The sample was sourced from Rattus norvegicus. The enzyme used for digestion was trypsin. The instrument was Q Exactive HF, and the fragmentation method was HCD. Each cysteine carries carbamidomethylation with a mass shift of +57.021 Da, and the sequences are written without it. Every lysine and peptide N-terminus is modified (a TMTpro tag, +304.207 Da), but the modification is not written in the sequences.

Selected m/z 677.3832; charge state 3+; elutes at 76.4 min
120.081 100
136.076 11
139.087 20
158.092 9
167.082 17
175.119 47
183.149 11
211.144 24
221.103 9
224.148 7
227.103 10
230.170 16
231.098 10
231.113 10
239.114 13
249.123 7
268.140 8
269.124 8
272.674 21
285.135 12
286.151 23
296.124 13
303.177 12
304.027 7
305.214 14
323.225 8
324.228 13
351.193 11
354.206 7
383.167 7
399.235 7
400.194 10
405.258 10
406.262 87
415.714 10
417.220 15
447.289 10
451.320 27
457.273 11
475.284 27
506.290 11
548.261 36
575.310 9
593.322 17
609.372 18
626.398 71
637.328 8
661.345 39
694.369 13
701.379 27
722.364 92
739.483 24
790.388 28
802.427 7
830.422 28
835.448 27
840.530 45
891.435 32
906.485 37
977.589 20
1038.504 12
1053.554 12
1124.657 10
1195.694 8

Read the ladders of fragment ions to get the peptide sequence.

With a charge of 3+, the precursor at m/z 677.3832 amounts to 2029.128 Da as a neutral molecule.

Reading from the C-terminal end, the y series starts at water plus a proton (19.018):
y1 175.119: +156.101 = R
y2 303.177: +128.058 = Q
y 626.398: +323.221 = an unassigned stretch
y 739.483: +113.085 = L/I
y 840.530: +101.047 = T
y 977.589: +137.059 = H
y 1124.657: +147.068 = F
y 1195.694: +71.037 = A
Mass difference, last y ion to MH+: 834.44 = an unassigned stretch

From the N-terminus, the b series, with one proton (1.007) as its origin:
b 506.290: +505.283 = maybe N + S, after taking off the terminal +304.21; order not shown
b 593.322: +87.032 = S
b 722.364: +129.042 = E
b 835.448: +113.084 = L/I
b 906.485: +71.037 = A
b 1053.554: +147.069 = F

Result: {505.283}SELAFHTL{323.221}QR, incomplete where a mass is shown. I and L are not distinguished.

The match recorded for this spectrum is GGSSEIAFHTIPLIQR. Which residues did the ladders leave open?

- [TMTpro]-GGS: calculated 505.282, observed 505.283
- PLI: calculated 323.221, observed 323.221
Total: 2029.128 Da calculated, 2029.128 Da from the precursor.

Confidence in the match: 99%
Assigned peaks: 120.081 is F immonium | 722.364 is b5 | 626.398 is y5 | 175.119 is y1 | 840.530 is y7 | 906.485 is b7 | 835.448 is b6 | 211.144 is internal IP | 739.483 is y6 | 286.151 is y2-NH3 | 977.589 is y8 | 609.372 is y5-NH3 | 593.322 is b4 | 305.214 is cleaved tag | 239.114 is internal HT | 694.369 is a5 | 324.228 is internal IPL | 285.135 is internal FH | 1053.554 is b8 | 303.177 is y2 | 506.290 is b3 | 183.149 is internal IP-CO | 1124.657 is y9 | 575.310 is b4-H2O | 158.092 is y1-NH3 | 221.103 is internal HT-H2O | 1195.694 is y10 | 637.328 is b10-H2O^2 | 399.235 is y3-NH3